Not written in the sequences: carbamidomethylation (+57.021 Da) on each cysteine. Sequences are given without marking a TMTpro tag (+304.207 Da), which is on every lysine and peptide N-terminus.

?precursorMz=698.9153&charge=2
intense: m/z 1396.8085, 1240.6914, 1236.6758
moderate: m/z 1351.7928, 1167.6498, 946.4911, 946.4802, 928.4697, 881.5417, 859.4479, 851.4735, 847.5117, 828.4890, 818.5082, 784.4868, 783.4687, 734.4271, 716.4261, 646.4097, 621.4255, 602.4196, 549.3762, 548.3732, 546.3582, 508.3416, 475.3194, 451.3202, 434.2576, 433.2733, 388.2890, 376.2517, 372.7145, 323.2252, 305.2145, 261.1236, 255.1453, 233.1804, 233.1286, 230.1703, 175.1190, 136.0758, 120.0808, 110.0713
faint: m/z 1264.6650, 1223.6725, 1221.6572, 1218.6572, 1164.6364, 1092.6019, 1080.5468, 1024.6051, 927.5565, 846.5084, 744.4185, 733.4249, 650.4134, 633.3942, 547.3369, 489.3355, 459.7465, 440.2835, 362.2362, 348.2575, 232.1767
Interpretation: GALPANVPTPR
How sure: strong
Modified residues: only the fixed ones
Share of listed intensity explained: 8%
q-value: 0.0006
Precursor neutral mass: 1395.816 Da
Residues whose order the peaks leave open: P4-N6, T9-P10
Annotation: y1+ = 175.1190; y2-NH3+ = 255.1453; whole tag = 305.2145; b1+ = 362.2362; b2+ = 433.2733; b3+ = 546.3582; b6+ = 828.4890; y8+ = 851.4735; b7+ = 927.5565; b8+ = 1024.6051

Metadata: Sample organism: Rattus norvegicus. Protein cleavage by trypsin. Measured on Q Exactive HF.